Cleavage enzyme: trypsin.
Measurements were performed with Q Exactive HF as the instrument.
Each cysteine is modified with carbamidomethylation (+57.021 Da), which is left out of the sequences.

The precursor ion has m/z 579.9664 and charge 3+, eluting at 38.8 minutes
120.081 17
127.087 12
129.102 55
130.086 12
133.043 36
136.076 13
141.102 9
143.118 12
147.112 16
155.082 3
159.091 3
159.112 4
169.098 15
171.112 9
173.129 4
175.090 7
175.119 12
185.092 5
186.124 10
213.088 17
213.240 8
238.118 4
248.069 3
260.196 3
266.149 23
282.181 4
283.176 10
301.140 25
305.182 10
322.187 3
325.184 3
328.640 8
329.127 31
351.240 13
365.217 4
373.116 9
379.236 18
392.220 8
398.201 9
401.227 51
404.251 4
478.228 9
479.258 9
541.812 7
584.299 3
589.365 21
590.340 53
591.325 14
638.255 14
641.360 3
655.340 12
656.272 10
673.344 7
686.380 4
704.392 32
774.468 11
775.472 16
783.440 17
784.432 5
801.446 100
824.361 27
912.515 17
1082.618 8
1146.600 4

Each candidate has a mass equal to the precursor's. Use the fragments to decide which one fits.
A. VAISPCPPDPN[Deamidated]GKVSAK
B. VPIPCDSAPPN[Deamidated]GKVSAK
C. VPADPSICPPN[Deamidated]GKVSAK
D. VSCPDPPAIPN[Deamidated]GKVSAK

Answer: D
Matching the b and y ions to the spectrum gives 8 for A, 7 for B, 7 for C and 12 for D.

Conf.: 99%
Fragment annotation: 129.102 = y1-H2O; 130.086 = y1-NH3; 133.043 = Imm-C(cam); 147.112 = y1; 159.112 = a2; 169.098 = b2-H2O; 185.092 = PD-CO internal; 186.124 = GK internal; 213.088 = PD internal; 248.069 = SC internal; 266.149 = PPA internal; 282.181 = PAI internal; 305.182 = y3; 329.127 = b3-H2O; 373.116 = CPD internal; 379.236 = PPAI internal; 392.220 = y8-H2O^2+; 398.201 = PN[Deamidated]GK internal; 401.227 = y8^2+; 404.251 = y4; 478.228 = PDPPA internal; 541.812 = y11^2+; 584.299 = PN[Deamidated]GKVS internal; 589.365 = y6; 590.340 = y12^2+; 638.255 = b6-H2O; 656.272 = b6; 686.380 = y7-H2O; 704.392 = y7; 783.440 = y8-H2O; 801.446 = y8; 824.361 = b8; 1082.618 = y11